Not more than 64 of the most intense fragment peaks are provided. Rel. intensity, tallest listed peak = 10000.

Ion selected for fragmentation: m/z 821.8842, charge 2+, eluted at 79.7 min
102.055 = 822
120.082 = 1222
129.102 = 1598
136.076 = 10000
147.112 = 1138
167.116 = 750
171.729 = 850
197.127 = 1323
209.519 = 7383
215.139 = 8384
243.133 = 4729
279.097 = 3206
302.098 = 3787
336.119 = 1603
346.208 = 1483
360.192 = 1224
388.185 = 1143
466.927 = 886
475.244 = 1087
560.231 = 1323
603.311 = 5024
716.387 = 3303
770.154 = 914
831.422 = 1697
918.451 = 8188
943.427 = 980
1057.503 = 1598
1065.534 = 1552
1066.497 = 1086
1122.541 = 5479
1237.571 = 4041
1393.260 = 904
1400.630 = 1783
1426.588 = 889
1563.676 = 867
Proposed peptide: ELYDGFSDLGAEAQK (99%)
Monoisotopic mass: 1641.7522 Da
Mass error: +1.0 ppm
Matched intensity: 73%
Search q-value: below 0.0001
Organism: Liquorilactobacillus hordei
Neutral mass: 1641.754 Da
Residues whose order the peaks leave open: E1-L2, G5-F6, G10-A11, A13-Q14
Marked peaks: 147.112 = y1, 346.208 = y3, 475.244 = y4, 603.311 = y6, 716.387 = y7, 831.422 = y8, 918.451 = y9, 1122.541 = y11, 1237.571 = y12, 1400.630 = y13, 243.133 = b2, 129.102 = y1-H2O, 388.185 = b3-H2O, 560.231 = b5-H2O, 102.055 = a1, 215.139 = a2, 279.097 = int(YD), 336.119 = int(YDG), 120.082 = immonium F, 136.076 = immonium Y

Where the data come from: The sample: organism: Liquorilactobacillus hordei; strain: TMW 1.1822; material: whole culture cells; treatment: none (single culture); time: 10 hour; medium: water kefir medium. Cleavage enzyme: trypsin. Instrument and fragmentation method: Q Exactive HF, HCD.